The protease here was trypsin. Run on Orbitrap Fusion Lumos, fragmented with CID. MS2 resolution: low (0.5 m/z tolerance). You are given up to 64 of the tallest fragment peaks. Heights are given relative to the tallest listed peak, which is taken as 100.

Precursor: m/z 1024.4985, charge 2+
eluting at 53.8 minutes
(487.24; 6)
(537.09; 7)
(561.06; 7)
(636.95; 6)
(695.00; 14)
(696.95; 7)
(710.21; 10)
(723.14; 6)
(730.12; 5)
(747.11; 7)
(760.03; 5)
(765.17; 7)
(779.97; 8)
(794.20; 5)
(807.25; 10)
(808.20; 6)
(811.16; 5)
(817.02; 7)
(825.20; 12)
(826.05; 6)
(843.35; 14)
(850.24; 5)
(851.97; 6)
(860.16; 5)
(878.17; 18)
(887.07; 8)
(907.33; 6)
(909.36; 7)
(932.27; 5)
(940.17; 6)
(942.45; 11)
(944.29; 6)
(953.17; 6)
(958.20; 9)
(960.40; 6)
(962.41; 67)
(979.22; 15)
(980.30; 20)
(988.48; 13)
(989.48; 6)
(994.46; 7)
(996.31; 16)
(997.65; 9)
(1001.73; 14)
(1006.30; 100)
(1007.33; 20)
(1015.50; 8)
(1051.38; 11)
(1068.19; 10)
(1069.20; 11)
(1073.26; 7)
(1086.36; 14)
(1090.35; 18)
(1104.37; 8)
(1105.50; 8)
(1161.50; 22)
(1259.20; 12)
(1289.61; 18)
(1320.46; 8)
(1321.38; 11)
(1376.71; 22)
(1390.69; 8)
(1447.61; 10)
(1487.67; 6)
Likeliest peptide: TQENQASGAAQPFEVTEIK
Match probability: 90%
Alternatives: -
Modified residues: none
Formula: C87H138N24O33
Explained intensity: 25%
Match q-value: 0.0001
Observed mass: 2046.982 Da
Peak identities: 962.41 (y8) | 1090.35 (y9) | 1161.50 (y10) | 1289.61 (y12) | 1376.71 (y13) | 1447.61 (y14) | 958.20 (b10) | 1086.36 (b11) | 1015.50 (p-18^2+)